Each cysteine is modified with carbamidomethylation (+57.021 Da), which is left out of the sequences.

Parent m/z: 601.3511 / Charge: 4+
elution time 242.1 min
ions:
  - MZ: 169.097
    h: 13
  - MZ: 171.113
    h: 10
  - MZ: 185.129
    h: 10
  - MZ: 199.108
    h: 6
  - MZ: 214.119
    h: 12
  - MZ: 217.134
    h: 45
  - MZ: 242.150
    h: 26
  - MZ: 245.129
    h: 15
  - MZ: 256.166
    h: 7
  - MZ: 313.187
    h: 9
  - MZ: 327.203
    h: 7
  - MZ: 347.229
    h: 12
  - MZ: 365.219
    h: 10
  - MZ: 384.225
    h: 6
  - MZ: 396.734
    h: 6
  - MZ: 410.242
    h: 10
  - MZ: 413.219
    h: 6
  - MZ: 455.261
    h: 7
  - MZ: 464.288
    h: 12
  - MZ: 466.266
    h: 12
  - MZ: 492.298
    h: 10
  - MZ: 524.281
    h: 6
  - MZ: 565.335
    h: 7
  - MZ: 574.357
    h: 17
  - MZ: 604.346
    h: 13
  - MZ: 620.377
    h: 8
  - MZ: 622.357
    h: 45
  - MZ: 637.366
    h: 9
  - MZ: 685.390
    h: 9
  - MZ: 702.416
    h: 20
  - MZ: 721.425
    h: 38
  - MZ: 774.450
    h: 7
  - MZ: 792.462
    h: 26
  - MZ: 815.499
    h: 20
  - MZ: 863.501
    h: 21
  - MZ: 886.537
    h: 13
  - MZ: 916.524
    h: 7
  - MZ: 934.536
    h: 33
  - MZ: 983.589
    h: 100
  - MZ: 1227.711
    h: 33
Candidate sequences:
1. TPPGLVGVAAALQPFPALQNISLK | 99%
Modifications: none
Formula: C112H184N28O30
Precursor mass error: +0.8 ppm
Bond coverage: 15 of 23
Species: Homo sapiens
Neutral mass: 2401.375 Da
Annotation: 169.10 internal-PA; 171.11 a2; 185.13 internal-AL; 199.11 b2; 214.12 internal-AAA; 217.13 internal-PF-CO; 242.15 internal-LQ; 245.13 internal-PF; 256.17 internal-VGV; 313.19 internal-ALQ; 327.20 internal-GLVG; 347.23 y3; 365.22 internal-PPGL; 384.23 internal-AALQ; 410.24 internal-ALQP; 413.22 internal-PFPA; 464.29 internal-PPGLV; 466.27 b5; 492.30 y9(2+); 524.28 internal-PALQN; 565.34 b6; 574.36 y5; 604.35 b7-H2O; 622.36 b7; 637.37 internal-PALQNI; 685.39 y6-NH3; 702.42 y6; 721.43 b8; 774.45 b9-H2O; 792.46 b9; 815.50 y7; 863.50 b10; 886.54 y8; 916.52 b11-H2O; 934.54 b11; 983.59 y9; 1227.71 y11

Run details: The sample derives from Homo sapiens. The sample: material: cell line; strain: JHOS2. The protein sample was treated with trypsin for digestion. Peptide fragmentation: HCD.